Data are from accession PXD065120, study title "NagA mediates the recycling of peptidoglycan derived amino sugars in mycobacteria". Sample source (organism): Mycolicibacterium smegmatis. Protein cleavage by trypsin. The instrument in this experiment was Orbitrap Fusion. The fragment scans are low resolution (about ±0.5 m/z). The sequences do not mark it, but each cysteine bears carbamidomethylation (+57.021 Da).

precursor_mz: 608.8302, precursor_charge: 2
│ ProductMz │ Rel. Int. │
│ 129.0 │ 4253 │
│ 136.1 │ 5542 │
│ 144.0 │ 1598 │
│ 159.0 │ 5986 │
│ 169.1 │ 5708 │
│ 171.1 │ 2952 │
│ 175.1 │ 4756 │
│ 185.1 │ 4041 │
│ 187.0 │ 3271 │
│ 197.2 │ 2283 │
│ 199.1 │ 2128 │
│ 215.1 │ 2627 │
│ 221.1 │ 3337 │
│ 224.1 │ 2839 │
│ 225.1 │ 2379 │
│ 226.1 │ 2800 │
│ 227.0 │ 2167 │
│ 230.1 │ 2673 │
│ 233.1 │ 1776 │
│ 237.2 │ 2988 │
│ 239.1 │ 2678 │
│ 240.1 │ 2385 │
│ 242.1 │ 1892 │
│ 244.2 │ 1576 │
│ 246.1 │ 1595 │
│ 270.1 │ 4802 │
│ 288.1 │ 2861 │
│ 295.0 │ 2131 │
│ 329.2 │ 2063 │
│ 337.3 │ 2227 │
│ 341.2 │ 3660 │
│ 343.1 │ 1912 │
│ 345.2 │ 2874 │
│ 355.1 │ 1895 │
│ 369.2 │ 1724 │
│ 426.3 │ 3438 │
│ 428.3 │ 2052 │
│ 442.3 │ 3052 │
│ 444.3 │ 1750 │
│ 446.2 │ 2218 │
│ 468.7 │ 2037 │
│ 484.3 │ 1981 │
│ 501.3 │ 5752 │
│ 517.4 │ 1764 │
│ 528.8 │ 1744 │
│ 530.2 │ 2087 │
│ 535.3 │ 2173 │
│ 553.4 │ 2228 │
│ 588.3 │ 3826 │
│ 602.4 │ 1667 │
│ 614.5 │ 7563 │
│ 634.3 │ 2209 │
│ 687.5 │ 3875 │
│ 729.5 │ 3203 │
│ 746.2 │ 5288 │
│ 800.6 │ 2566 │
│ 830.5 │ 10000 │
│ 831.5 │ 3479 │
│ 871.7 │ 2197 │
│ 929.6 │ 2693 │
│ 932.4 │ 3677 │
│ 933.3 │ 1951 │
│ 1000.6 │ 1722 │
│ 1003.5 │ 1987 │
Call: ESAVTDLGVAVR, probability 0.99
Molecular formula: C51H89N15O19 | Precursor error: -0.1 ppm | Explained intensity: 32% | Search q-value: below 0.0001 | Neutral mass: 1215.646 Da | Order not shown by the fragments: E1-S2, A10-V11
Ion assignments: y8 (830.5), y6 (614.5), y5 (501.3), b3-18 (270.1), y1 (175.1), y8 isotope (831.5), y4-18 (426.3), y7 (729.5), y3 (345.2), b3 (288.1), y9 (929.6), b2-18 (199.1), y5-17 (484.3), y4 (444.3), b4-18 (369.2), y10 (1000.6)